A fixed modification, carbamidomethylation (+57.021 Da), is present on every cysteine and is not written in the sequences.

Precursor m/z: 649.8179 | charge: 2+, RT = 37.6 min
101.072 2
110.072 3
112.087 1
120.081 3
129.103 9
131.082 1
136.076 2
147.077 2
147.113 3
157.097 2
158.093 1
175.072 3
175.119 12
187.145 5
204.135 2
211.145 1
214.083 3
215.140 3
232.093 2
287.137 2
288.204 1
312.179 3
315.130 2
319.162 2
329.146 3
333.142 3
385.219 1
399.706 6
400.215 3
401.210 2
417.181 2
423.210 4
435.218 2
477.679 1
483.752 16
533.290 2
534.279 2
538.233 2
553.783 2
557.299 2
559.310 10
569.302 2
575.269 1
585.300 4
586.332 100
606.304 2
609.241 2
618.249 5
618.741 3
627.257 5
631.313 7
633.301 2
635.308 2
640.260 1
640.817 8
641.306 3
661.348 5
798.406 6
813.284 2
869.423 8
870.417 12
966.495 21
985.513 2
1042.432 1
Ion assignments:
175.119,y1+ +R
288.204,y2+ +L
533.290,y4+ +MN
661.348,y5+ +Q
798.406,y6+ +H
399.706,y6++
966.495,y8+ +PA
483.752,y8++
534.279,y9++ +T
606.304,y11++ +SG
175.072,b2+ +SS
232.093,b3+ +G
333.142,b4+ +T
158.093,y1-NH3+
385.219,y3-NH3+
553.783,y10-H2O++
214.083,b3-H2O+
315.130,b4-H2O+
147.077,a2+
640.817,prec-H2O++
641.306,prec-NH3++
101.072,imm Q
110.072,imm H
112.087,imm R-NH3
Best hit: SSGTPAHQMNLR (confidence 0.99)
PTMs: none
Formula: C52H87N19O18S
Monoisotopic mass: 1297.6197 Da
Precursor mass error: +1.2 ppm
Backbone bonds with an ion: 9 of 11
From protein: Fermitin family homolog 2 (FERMT2, Q96AC1)
Position in protein: 413-424
Neutral mass: 1297.621 Da
Cleavage: one end was not made by the enzyme
Residues the ladder does not order: P5-A6, M9-N10

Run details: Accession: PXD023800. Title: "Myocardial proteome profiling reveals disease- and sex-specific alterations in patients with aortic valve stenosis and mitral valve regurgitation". The sample was sourced from Homo sapiens. Left ventricular myocardial biopsies from patients with aortic valve stenosis, mitral valve regurgitation and healthy donor hearts were profiled by label-free proteomics to find disease- and sex-specific protein changes. Individual samples were measured on an Orbitrap Fusion, and a pooled reference peptide mix from all groups was measured on a Q Exactive HF-X. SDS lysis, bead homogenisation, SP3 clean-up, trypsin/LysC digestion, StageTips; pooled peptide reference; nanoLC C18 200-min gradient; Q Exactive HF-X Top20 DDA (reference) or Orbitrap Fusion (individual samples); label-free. Conditions of this sample: run type: pooled QC; method: Q Exactive HF-X, label-free data-dependent acquisition, unfractionated. The enzyme used for digestion was trypsin. Fragmentation: HCD.